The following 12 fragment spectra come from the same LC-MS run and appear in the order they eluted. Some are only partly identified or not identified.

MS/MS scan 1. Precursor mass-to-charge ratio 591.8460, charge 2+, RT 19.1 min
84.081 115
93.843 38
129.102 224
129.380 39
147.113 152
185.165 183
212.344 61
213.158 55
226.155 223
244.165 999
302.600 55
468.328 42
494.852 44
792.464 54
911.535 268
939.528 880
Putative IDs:
  VIVRPSGTEPK: high
Bonds covered: 4 of 10
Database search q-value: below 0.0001
Assignments:
84.081,immonium K-NH3
129.102,y1-H2O
147.113,y1
185.165,a2
213.158,b2
226.155,y2-H2O
244.165,y2
468.328,b4
792.464,b8-H2O
911.535,a9
939.528,b9

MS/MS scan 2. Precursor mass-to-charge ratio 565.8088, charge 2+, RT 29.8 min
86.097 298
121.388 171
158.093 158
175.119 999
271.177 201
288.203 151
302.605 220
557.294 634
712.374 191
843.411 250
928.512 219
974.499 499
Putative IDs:
  RINEGAAMIR: high
Bonds covered: 4 of 9
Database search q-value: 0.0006
Assignments:
86.097,immonium L/I
158.093,y1-NH3
175.119,y1
271.177,y2-NH3
288.203,y2
557.294,precursor-NH3^2+
712.374,b7
843.411,b8
974.499,y9

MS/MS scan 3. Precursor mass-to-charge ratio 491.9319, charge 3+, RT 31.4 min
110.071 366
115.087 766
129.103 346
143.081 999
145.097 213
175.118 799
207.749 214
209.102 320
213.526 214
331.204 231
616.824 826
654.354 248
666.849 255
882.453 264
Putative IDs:
  AAVSATRYPPEGVR: high
Bonds covered: 5 of 13
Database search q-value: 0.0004
Assignments:
115.087,a2
143.081,b2
175.118,y1
331.204,y3
616.824,y11^2+
654.354,y6

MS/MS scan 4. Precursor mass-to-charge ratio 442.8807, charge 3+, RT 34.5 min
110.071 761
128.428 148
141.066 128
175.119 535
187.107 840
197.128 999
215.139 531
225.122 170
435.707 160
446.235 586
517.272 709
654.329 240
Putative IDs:
  ELDVTDHAGVDR: high
Bonds covered: 5 of 11
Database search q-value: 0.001
Assignments:
110.071,immonium H
175.119,y1
215.139,a2
225.122,b2-H2O
435.707,y8^2+
446.235,y4
517.272,y5
654.329,y6

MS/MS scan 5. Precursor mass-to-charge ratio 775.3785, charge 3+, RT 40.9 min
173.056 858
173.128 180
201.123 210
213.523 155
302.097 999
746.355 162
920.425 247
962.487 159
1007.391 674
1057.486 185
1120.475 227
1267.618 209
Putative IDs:
  GDEVTGVIRNPEHSSDVEAGGAK: high
Bonds covered: 6 of 22
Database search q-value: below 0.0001
Assignments:
173.056,b2
201.123,y2-NH3
302.097,b3
746.355,y8
920.425,y10
962.487,y19^2+
1057.486,y11
1267.618,b12

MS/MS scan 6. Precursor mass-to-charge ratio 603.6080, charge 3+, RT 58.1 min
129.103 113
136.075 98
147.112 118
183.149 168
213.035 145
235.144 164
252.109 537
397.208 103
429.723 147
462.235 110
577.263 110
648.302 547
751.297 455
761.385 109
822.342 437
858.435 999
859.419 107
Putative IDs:
  HNPETGDAEPLADWEK: very high
Bonds covered: 9 of 15
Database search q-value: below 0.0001
Assignments:
129.103,y1-H2O
147.112,y1
252.109,b2
397.208,internal PLAD
429.723,y7^2+
462.235,y3
577.263,y4
648.302,y5
751.297,b7
761.385,y6
822.342,b8
858.435,y7

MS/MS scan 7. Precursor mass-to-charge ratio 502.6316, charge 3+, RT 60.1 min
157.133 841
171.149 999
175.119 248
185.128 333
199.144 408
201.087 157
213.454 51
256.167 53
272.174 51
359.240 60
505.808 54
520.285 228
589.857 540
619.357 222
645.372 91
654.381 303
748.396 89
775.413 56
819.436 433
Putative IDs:
  VVEPAPLRDAVIAR: high
Bonds covered: 5 of 13
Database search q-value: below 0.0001
Assignments:
171.149,a2
175.119,y1
199.144,b2
359.240,y3
505.808,y9^2+
589.857,y11^2+
645.372,y12-H2O^2+
654.381,y12^2+
Another precursor seems to contribute: AIAEVFTPR, charge 2, m/z 502.28; its peaks: b2 185.128, b3 256.167, y2 272.174, y4 520.285, y5 619.357, y6 748.396, y7 819.436

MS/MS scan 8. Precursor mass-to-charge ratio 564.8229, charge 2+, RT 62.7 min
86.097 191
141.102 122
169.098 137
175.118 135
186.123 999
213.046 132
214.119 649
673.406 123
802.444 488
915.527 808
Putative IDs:
  NVIEGQLSLR: high
Bonds covered: 4 of 9
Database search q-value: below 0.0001
Assignments:
86.097,immonium L/I
175.118,y1
186.123,a2
214.119,b2
673.406,y6
802.444,y7
915.527,y8

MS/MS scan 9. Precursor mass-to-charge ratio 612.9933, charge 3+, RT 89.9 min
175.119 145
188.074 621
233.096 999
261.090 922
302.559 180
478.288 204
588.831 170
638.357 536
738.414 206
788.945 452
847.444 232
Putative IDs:
  METSIVGVGVGITDRFR: high
Bonds covered: 6 of 16
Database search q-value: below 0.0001
Assignments:
175.119,y1
233.096,a2
261.090,b2
478.288,y3
588.831,y11^2+
638.357,y12^2+
738.414,y14^2+
788.945,y15^2+
847.444,y7-NH3

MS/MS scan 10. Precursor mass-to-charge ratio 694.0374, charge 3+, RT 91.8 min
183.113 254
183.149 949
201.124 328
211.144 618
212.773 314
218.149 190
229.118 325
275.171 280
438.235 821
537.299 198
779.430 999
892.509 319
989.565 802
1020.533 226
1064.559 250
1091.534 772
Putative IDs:
  LDIYERETAPILEVYGAK: high
Bonds covered: 8 of 17
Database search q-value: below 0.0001
Assignments:
183.149,internal PI-CO
201.124,a2
211.144,internal PI
218.149,y2
229.118,b2
275.171,y3
438.235,y4
537.299,y5
779.430,y7
892.509,y8
989.565,y9
1091.534,b9

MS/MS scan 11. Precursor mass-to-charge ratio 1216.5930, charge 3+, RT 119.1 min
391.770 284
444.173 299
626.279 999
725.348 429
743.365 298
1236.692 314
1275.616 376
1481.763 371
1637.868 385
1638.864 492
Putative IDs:
  DAGAEVTVIGADPDGWNINDGVGSTHLDNLAEAVVR: low
Assignments:
444.173,b5
626.279,b7-H2O
725.348,b8-H2O
743.365,b8
1236.692,y11
1481.763,y14
1637.868,y16
1638.864,y16 13C

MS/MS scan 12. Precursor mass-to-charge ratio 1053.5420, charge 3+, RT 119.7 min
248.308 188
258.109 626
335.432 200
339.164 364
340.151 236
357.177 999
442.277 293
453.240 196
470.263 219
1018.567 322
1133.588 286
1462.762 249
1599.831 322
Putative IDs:
  QEVILSGPGESLTFTHDTIDSALAYAPGIR: high
Bonds covered: 8 of 29
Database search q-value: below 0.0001
Assignments:
258.109,b2
339.164,b3-H2O
340.151,b3-NH3
357.177,b3
442.277,y4
453.240,b4-NH3
470.263,b4
1018.567,y10
1133.588,y11
1462.762,y14
1599.831,y15

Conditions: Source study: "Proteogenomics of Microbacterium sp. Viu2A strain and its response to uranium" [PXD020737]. Sample source (organism): Microbacterium sp. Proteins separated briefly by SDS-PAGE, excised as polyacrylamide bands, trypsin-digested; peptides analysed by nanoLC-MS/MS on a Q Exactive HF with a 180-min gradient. Conditions of this sample: strain: Viu2A. The peptides come from proteins digested with trypsin. For these measurements the instrument was Q Exactive HF.